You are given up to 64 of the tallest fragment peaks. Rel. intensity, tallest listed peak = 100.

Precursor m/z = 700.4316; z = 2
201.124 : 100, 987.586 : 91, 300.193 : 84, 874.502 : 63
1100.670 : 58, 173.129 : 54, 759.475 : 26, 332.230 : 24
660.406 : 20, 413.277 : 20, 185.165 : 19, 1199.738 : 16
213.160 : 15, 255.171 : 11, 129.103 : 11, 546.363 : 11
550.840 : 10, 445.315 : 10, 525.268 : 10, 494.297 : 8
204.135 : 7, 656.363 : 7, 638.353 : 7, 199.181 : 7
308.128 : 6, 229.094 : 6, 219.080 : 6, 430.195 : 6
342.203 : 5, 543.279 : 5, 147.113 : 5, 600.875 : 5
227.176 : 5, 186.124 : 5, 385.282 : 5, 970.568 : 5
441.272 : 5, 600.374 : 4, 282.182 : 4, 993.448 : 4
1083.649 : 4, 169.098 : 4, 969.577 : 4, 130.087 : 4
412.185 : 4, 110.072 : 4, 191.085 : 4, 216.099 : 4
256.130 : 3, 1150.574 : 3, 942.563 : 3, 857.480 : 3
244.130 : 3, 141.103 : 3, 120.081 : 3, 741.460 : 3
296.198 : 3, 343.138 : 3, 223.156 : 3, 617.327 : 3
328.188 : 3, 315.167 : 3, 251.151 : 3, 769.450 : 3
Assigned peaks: nothing assigned
Top hit: no reliable match

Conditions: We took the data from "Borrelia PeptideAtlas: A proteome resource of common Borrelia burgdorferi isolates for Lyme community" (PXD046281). Sample source (organism): Borreliella burgdorferi. Recorded for this sample: run type: fraction series; strain: B31-5A4; extract: total proteome, high pH reversed-phase fractionation; fraction: fraction 12.